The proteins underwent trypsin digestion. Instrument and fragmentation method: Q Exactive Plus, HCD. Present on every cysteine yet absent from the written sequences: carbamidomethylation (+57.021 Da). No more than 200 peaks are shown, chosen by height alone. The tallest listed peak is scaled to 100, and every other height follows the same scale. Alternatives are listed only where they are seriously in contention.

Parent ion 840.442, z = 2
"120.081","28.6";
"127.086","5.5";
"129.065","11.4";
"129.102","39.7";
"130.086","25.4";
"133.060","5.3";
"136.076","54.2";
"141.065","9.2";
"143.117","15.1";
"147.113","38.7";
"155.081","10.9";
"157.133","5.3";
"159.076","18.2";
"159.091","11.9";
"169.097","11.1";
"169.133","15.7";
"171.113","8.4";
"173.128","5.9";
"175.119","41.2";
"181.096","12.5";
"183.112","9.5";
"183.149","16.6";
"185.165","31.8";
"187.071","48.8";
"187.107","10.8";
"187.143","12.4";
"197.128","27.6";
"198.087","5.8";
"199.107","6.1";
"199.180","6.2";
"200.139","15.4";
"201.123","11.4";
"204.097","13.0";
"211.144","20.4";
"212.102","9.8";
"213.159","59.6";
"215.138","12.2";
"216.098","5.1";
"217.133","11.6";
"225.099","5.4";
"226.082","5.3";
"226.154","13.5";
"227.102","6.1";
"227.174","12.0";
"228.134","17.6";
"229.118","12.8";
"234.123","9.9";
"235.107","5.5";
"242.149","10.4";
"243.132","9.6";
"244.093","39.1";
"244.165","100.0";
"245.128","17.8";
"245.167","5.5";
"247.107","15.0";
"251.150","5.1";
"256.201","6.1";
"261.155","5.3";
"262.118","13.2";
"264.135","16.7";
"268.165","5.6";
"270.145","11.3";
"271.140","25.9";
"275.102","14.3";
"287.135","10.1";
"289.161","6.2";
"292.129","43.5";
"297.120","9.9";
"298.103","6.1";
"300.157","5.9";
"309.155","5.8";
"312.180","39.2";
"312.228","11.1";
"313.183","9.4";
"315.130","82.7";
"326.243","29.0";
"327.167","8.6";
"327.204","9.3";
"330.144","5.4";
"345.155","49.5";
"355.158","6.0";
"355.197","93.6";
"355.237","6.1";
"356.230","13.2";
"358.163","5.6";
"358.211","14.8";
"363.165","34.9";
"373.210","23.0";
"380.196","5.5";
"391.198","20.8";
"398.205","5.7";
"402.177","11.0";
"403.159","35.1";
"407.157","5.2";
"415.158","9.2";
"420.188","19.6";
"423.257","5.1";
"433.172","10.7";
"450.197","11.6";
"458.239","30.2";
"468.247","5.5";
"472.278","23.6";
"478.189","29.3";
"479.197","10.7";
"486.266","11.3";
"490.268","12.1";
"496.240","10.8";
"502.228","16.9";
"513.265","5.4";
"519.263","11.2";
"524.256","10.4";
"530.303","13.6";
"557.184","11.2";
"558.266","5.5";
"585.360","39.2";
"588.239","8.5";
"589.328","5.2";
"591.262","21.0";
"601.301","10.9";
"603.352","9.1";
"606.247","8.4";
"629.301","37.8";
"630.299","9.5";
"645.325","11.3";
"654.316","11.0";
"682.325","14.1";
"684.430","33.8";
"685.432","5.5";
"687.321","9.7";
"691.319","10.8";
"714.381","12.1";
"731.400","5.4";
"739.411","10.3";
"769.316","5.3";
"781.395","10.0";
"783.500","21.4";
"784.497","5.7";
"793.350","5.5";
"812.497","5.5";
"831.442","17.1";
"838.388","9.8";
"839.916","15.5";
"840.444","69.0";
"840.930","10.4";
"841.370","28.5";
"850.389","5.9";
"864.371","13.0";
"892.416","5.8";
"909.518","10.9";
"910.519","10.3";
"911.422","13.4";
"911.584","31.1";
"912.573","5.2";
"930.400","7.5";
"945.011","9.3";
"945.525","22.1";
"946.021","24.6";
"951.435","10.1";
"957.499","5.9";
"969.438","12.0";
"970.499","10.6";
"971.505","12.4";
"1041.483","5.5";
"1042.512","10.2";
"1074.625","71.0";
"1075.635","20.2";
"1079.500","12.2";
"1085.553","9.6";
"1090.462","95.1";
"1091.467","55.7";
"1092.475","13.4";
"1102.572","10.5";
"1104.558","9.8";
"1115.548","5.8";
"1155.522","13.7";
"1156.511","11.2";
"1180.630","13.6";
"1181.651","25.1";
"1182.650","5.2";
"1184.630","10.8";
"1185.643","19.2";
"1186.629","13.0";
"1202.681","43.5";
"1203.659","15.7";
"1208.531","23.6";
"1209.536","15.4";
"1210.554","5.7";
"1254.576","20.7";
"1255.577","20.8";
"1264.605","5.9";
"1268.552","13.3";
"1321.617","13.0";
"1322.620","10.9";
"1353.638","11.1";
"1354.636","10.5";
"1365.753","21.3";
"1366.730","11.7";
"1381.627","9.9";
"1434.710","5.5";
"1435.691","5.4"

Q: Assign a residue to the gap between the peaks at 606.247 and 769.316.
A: Here the gap is 163.069, a match for tyrosine (Y) with its residue mass of 163.063.

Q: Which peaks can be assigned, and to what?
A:
m/z 244.165: y2
m/z 355.197: y3-18
m/z 315.130: b3
m/z 1074.625: y9
m/z 136.076: Imm-Y
m/z 187.071: b2
m/z 1202.681: y10
m/z 129.102: y1-18
m/z 585.360: y5
m/z 147.113: y1
m/z 684.430: y6
m/z 478.189: b4
m/z 130.086: y1-17
m/z 472.278: y4
m/z 373.210: y3
m/z 783.500: y7
m/z 1365.753: y11
m/z 391.198: internal YQV
m/z 1075.635: y9 isotope
m/z 420.188: internal QYQ
m/z 1185.643: y10-17
m/z 159.076: a2
m/z 831.442: precursor-18^2
m/z 226.154: y2-18
m/z 490.268: internal YQVV
m/z 450.197: a4
m/z 312.228: internal VVL
m/z 479.197: b4 isotope
m/z 287.135: a3
m/z 297.120: b3-18
m/z 327.204: internal QVV
m/z 588.239: b5-18
m/z 606.247: b5
m/z 298.103: b3-17
m/z 784.497: y7 isotope
m/z 685.432: y6 isotope
m/z 245.167: y2 isotope
m/z 769.316: b6
m/z 407.157: internal DQY

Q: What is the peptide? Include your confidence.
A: ADQYQYQVVLVEPK
How sure: 0.90

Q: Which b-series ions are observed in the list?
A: b2, b3, b4, b5 and b6.

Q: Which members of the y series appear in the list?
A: y1, y2, y3, y4, y5, y6, y7, y9, y10 and y11.